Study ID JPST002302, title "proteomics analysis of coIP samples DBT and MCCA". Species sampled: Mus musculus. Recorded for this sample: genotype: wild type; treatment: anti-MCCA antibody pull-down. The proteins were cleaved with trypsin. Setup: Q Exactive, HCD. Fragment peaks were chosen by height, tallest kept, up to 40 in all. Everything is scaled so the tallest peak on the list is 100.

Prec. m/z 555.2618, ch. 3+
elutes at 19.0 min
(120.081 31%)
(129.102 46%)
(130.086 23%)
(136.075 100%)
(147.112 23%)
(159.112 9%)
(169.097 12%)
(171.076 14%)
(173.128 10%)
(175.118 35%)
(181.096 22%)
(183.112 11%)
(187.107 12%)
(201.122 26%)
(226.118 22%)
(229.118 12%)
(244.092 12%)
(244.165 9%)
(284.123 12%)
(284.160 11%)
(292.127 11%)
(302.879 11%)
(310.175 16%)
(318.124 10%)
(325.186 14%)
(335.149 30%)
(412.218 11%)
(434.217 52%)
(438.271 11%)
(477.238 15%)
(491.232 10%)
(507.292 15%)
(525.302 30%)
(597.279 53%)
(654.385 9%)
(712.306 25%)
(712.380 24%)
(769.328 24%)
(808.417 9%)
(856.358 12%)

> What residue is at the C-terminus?
Arginine, R.

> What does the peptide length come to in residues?
15 residues in total.

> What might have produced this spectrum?
* LPQVSPADSGDYVC[Carbamidomethyl]R (prob. 99%)

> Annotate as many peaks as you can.
175.12: y1, 335.15: y2, 434.22: y3, 597.28: y4, 712.31: y5, 769.33: y6, 856.36: y7, 438.27: b4, 525.30: b5, 808.42: b8, 318.12: y2-NH3, 507.29: b5-H2O, 159.11: internal VS-CO, 169.10: internal PA, 187.11: internal VS, 226.12: internal PQ, 284.12: internal PAD, 284.16: internal VSP, 325.19: internal PQV, 412.22: internal PQVS, 136.08: immonium Y

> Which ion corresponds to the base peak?
Ion immonium Y is the peak at m/z 136.075: the immonium ion of tyrosine.

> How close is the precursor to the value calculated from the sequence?
Referenced to the computed m/z of 555.2630, the error is -2.2 ppm.

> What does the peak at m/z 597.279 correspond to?
Ion y4 is the peak at m/z 597.279: the last 4 residues (YVCR), charge 1+.

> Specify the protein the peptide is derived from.
Basement membrane-specific heparan sulfate proteoglycan core protein (Hspg2, E9PZ16), residues 2103 to 2117.